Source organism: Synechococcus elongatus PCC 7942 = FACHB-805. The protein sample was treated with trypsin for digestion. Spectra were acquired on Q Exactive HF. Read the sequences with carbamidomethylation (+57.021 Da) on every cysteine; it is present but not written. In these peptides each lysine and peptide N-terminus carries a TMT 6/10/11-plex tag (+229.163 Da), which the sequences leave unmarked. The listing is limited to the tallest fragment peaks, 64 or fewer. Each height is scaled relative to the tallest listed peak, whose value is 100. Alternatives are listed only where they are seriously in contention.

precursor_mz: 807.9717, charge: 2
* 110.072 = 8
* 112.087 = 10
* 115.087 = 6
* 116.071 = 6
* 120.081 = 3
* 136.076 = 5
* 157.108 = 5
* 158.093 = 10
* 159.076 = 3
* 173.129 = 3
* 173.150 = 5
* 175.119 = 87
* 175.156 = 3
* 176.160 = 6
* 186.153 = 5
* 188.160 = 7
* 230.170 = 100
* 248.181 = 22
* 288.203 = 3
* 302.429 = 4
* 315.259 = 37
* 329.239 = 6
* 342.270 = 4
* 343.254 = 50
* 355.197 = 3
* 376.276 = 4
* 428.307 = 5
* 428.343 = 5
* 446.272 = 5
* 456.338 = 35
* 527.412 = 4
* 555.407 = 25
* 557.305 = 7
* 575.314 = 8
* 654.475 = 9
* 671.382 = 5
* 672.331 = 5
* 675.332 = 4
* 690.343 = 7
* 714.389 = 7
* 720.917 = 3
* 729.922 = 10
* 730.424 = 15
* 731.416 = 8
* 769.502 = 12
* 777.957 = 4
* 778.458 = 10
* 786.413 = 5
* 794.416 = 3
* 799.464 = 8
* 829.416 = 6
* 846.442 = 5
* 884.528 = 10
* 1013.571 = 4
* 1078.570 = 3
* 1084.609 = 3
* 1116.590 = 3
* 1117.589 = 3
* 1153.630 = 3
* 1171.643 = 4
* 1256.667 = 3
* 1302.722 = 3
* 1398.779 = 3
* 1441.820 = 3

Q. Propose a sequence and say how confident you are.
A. {"ILVVDDEASIRR": "confident, 99%"}

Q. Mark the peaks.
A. tag ion at 230.170 | y1 at 175.119 | b1 at 343.254 | a1 at 315.259 | b2 at 456.338 | b3 at 555.407 | b5 at 769.502 | y1-NH3 at 158.093 | b6 at 884.528 | imm. R-NH3 at 112.087 | b4 at 654.475 | p-NH3^2 at 799.464 | y6 at 731.416 | y6-NH3 at 714.389 | y7-NH3 at 829.416 | a2 at 428.343 | y7 at 846.442 | y1-H2O at 157.108 | b7 at 1013.571 | a3 at 527.412 | b9 at 1171.643 | b8 at 1084.609 | int. AS at 159.076 | b11^2 at 720.917 | b9-H2O at 1153.630

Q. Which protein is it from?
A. Probable transcriptional regulator ycf27 (Synpcc7942_1453, Q31N86), residues 8 to 19.